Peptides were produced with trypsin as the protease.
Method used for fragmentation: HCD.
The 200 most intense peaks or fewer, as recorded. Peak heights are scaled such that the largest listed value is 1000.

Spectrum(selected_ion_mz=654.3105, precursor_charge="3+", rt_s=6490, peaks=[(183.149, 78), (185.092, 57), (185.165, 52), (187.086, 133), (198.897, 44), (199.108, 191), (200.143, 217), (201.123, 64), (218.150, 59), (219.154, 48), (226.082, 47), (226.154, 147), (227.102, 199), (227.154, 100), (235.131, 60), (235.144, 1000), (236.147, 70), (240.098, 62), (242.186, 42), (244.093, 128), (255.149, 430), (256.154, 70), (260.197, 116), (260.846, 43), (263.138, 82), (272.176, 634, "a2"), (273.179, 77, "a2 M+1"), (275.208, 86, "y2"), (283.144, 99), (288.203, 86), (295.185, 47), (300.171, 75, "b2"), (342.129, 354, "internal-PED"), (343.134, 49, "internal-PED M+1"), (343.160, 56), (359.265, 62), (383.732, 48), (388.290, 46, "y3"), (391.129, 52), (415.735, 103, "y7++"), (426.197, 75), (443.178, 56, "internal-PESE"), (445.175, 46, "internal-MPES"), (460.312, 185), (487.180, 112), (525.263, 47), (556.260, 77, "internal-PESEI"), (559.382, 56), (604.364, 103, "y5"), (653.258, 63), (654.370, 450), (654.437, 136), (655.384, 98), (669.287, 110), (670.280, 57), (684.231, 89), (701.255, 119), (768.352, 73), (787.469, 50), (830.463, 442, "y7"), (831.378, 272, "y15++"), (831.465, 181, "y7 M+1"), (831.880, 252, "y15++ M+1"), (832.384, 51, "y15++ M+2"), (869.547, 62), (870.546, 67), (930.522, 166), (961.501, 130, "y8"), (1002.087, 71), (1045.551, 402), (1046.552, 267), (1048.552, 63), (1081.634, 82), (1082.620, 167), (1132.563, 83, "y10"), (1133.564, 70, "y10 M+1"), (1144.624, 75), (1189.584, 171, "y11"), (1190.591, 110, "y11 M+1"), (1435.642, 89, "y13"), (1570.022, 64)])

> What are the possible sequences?
WLPEDMGGNMPESEIKK
Assignment confidence: firm